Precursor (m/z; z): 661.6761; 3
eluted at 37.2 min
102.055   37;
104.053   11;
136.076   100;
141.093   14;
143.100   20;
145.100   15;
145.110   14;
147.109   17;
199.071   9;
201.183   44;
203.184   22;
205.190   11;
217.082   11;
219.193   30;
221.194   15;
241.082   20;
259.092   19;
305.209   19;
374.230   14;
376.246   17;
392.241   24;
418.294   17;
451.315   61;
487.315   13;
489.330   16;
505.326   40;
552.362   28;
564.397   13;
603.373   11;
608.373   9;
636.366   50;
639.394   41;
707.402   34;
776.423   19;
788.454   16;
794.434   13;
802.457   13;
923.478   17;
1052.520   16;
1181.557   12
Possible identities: {"(itraq8)-SLMASEEEYSTK(itraq8)": "99%"}
Formula: C71[13C]14H139N19[15N]2O30S; Calculated monoisotopic mass: 1982.0128 Da; Error: -3.2 ppm; Bonds covered: 11 of 11; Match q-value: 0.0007; Residues the ladder does not order: none
Assigned peaks: 102.06 -> imm. E, 104.05 -> imm. M, 136.08 -> imm. Y, 199.07 -> SE-H2O internal, 217.08 -> SE internal, 241.08 -> EE-H2O internal, 259.09 -> EE internal, 305.21 -> intact tag, 392.24 -> b1, 451.32 -> y1, 487.32 -> b2-H2O, 505.33 -> b2, 552.36 -> y2, 608.37 -> a3, 636.37 -> b3, 639.39 -> y3, 707.40 -> b4, 776.42 -> b5-H2O, 794.43 -> b5, 802.46 -> y4, 923.48 -> b6, 1052.52 -> b7, 1181.56 -> b8

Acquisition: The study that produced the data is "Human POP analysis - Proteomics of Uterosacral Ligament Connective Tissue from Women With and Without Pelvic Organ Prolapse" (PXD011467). The sample material stems from Homo sapiens. Sample details: material: uterosacral ligament connective tissue. The proteins were cleaved with trypsin. Run on Q Exactive.